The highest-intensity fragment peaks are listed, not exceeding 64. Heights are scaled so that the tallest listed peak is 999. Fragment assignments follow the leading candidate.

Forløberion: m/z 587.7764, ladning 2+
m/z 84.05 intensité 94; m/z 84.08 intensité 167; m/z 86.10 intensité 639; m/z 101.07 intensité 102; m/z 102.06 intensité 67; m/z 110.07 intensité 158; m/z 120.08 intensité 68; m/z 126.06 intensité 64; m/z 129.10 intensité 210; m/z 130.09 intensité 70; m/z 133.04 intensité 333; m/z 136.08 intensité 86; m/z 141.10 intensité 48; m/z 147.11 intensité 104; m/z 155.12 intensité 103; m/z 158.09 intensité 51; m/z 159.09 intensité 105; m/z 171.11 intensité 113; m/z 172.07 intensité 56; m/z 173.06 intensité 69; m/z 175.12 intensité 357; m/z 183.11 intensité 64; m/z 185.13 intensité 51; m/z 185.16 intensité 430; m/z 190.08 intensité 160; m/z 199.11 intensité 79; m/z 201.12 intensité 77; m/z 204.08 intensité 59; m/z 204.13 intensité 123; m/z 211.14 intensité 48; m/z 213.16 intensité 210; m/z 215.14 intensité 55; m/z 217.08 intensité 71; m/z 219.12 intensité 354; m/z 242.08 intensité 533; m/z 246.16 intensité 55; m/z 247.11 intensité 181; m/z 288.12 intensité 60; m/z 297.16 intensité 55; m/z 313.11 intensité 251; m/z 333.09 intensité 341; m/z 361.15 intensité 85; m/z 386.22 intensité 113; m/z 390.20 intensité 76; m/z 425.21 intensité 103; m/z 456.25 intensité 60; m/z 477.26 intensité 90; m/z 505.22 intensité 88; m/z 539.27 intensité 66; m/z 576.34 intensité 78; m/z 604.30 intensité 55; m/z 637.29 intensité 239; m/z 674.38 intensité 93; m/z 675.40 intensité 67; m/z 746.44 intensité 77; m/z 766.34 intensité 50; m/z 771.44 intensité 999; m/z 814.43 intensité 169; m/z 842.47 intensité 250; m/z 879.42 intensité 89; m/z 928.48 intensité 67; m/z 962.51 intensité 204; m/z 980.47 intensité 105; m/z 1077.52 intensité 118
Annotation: 84.05: imm(E-H2O), 86.10: imm(L/I), 102.06: imm(E), 133.04: imm(C(cam)), 158.09: y1-NH3+, 173.06: b2+, 175.12: y1+, 333.09: b3+, 386.22: y7++, 674.38: y6+, 771.44: y7+, 842.47: y8+
Possible peptides:
1. DGC[Carbamidomethyl]APSGELLR, 0.90
Elemental formula: C47H79N15O18S
Monoisotopic mass: 1173.5448 Da
Mass error: -5.6 ppm
Explained intensity: 35%
Bonds covered: 5 of 10
Looks chimeric with: VLSEAVVTTAGK, charge 2, m/z 587.84; its peaks: 147.11: y1+, 204.13: y2+, 213.16: b2+, 477.26: y5+, 576.34: y6+, 675.40: y7+, 746.44: y8+, 962.51: y10+

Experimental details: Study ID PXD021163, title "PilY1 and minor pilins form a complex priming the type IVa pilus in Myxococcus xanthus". Species of origin: Myxococcus xanthus DK 1622. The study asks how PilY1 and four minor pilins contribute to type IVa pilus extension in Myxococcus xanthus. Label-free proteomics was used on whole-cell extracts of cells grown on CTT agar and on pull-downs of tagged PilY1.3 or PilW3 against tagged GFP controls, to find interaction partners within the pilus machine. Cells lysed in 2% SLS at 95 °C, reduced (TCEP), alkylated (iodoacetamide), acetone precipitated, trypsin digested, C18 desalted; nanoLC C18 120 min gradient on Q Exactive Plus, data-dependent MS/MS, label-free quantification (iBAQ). The sample: strain: DK1622 derivative. The proteins had been digested by trypsin.